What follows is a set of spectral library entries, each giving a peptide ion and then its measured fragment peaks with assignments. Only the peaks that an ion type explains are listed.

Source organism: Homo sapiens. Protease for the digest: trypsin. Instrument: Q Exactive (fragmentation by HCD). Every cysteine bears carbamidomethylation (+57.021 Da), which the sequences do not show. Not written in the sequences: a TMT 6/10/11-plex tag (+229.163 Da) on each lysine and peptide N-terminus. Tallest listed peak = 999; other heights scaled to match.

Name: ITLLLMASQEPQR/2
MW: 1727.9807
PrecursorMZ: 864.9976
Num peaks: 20
175.119 266 y1
215.139 66 internal TL
226.119 128 internal PQ
230.171 999 intact tag
286.152 60 y2-17
315.260 280 a1
343.255 320 b1
383.205 176 y3-17
400.231 329 y3
444.303 297 b2
557.386 273 b3
670.472 249 b4
783.555 330 b5
815.401 111 y7
914.598 112 b6
946.443 154 y8
1059.525 168 y9
1172.608 193 y10
1285.683 91 y11
1386.741 283 y12
P(correct): 0.99

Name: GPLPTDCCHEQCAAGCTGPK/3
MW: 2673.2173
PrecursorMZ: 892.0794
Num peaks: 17
230.170 750 intact tag
376.276 236 y1
469.334 304 a3
473.331 454 y2
497.328 857 b3
530.350 999 y3
631.396 289 y4
634.287 195 b9^2+
698.814 981 b10^2+
762.842 727 b11^2+
810.456 745 b6
848.447 848 y6
919.485 791 y7
970.487 562 b7
1102.516 709 a8
1130.515 611 b8
1407.648 197 y11
P(correct): 0.99

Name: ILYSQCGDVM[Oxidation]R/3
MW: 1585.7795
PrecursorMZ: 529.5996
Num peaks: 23
133.043 110 immonium C(cam)
136.076 542 immonium Y
158.092 72 y1-17
175.119 262 y1
216.097 61 internal SQ
230.170 436 intact tag
258.156 70 y2-64
315.259 247 a1
322.154 53 y2
333.086 87 internal CGD
343.254 653 b1
357.224 337 y3-64
421.222 89 y3
428.343 68 a2
456.338 999 b2
472.251 89 y4-64
591.407 136 a3
593.271 150 y5
619.402 443 b3
688.423 178 b4-18
689.303 409 y6-64
706.434 146 b4
753.304 87 y6
P(correct): 0.99

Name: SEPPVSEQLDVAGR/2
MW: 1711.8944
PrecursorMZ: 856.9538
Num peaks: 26
158.093 67 y1-17
175.119 158 y1
230.170 490 intact tag
286.151 65 y3-17
289.207 54 a1
294.182 50 internal PPV
303.177 63 y3
317.202 284 b1
402.245 732 y4
418.250 512 a2
446.245 999 b2
543.297 78 b3
625.333 58 y12-18^2+
634.334 70 y12^2+
711.421 57 a5
739.415 163 b5
758.416 73 y7
826.450 57 b6
847.948 205 p-18^2+
955.496 54 b7
974.490 72 y9
1083.550 99 b8
1170.613 188 y11
1249.644 52 y12-18
1267.661 903 y12
1311.668 123 b10
P(correct): 0.99

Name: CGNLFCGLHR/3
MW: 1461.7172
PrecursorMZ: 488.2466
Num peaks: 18
120.081 552 immonium F
133.043 62 immonium C(cam)
158.092 59 y1-17
175.119 425 y1
230.170 522 intact tag
295.152 98 y2-17
312.178 81 y2
390.201 205 b1
425.263 51 y3
447.222 175 b2
482.284 278 y4
533.270 214 a3
561.265 999 b3
625.289 65 y5-17
642.314 461 y5
646.354 221 a4
674.349 315 b4
789.380 152 y6
P(correct): 0.99

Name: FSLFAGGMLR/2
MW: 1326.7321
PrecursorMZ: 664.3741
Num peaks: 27
120.081 307 immonium F
158.093 208 y1-17
175.119 800 y1
230.170 999 intact tag
271.177 226 y2-17
348.192 68 internal SLF
349.244 257 a1
377.239 330 b1
402.217 98 y3-17
436.277 114 a2
464.271 406 b2
533.288 90 y5
549.360 144 a3
559.347 72 b3-18
577.355 470 b3
604.322 138 y6
696.430 91 a4
724.424 465 b4
751.391 235 y7
795.460 189 b5
852.483 179 b6
864.478 179 y8
881.505 72 a7
909.504 733 b7
951.508 409 y9
1012.550 128 a8
1040.542 210 b8
P(correct): 0.99